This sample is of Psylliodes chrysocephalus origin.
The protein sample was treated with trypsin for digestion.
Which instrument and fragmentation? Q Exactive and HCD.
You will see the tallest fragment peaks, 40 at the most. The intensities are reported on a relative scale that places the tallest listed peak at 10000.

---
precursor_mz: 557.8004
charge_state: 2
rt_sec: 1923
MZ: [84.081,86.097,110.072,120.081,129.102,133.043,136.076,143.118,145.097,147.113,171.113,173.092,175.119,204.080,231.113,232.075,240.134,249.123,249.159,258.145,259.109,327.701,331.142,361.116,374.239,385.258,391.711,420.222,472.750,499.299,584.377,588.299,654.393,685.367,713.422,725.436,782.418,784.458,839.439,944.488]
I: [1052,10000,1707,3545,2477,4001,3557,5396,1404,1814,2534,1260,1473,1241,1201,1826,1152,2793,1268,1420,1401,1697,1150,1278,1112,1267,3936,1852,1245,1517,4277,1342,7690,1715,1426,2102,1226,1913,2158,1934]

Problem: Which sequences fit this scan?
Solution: GIC[Carbamidomethyl]AEPINLK (confident)

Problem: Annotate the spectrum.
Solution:
| m/z | ion |
|---|---|
| 147.113 | y1 +K |
| 374.239 | y3 +NL |
| 584.377 | y5 +PI |
| 713.422 | y6 +E |
| 784.458 | y7 +A |
| 944.488 | y8 +C[Carbamidomethyl] |
| 472.750 | y8++ |
| 171.113 | b2 +GI |
| 331.142 | b3 +C[Carbamidomethyl] |
| 129.102 | y1-H2O |
| 143.118 | a2 |
| 361.116 | internal C[Carbamidomethyl]AE |
| 84.081 | imm K-NH3 |
| 86.097 | imm L/I |
| 133.043 | imm C(cam) |
Probable second peptide in the scan: EFGPGENPLR [z=2] - y1 175.119, y3 385.258, y4 499.299, y6 685.367, y7 782.418, y8 839.439